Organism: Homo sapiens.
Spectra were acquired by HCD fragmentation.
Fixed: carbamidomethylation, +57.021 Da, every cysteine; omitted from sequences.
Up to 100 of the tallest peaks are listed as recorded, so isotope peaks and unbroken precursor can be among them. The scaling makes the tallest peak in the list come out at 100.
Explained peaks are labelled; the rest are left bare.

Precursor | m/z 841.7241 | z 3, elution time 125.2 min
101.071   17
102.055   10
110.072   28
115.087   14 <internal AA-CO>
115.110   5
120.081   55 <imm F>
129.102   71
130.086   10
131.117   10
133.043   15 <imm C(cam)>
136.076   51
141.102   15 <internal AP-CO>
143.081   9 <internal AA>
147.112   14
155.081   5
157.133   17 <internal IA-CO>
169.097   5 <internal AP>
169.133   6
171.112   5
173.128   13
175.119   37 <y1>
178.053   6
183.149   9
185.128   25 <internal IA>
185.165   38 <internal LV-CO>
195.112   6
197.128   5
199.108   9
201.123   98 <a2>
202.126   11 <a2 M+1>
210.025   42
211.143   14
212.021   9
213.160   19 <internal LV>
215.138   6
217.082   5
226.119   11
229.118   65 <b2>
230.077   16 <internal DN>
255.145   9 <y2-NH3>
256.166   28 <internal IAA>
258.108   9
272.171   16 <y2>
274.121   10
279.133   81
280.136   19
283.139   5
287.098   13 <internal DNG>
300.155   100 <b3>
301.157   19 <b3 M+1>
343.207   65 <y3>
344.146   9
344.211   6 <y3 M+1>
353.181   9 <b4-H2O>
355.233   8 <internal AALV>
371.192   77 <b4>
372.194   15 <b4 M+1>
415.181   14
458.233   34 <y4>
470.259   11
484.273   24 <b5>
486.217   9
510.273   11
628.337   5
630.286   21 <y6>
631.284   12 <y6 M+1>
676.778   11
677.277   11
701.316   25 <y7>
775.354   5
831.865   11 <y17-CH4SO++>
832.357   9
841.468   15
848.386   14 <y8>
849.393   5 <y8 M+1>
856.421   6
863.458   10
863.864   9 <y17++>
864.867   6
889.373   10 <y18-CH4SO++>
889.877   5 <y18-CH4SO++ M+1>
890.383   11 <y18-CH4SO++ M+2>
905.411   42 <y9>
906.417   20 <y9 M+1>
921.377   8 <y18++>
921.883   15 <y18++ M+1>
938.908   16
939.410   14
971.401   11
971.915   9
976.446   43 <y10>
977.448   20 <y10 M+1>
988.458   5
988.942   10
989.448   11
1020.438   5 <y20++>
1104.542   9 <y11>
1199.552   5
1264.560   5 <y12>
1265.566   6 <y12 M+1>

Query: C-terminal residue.
R, arginine.

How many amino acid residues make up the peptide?
It contains 25 residues.

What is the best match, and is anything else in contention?
DIAALVVDNGSGM[Oxidation]CKAGFAGDDAPR (very strong, 99%)

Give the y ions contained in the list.
y1, y2, y3, y4, y6, y7, y8, y9, y10, y11, y12, y17, y18 and y20.

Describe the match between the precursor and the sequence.
That is an error of -1.0 ppm, since the calculated m/z is 841.7249.

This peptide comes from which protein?
Actin, cytoplasmic 1 (ACTB, P60709), residues 4 to 28.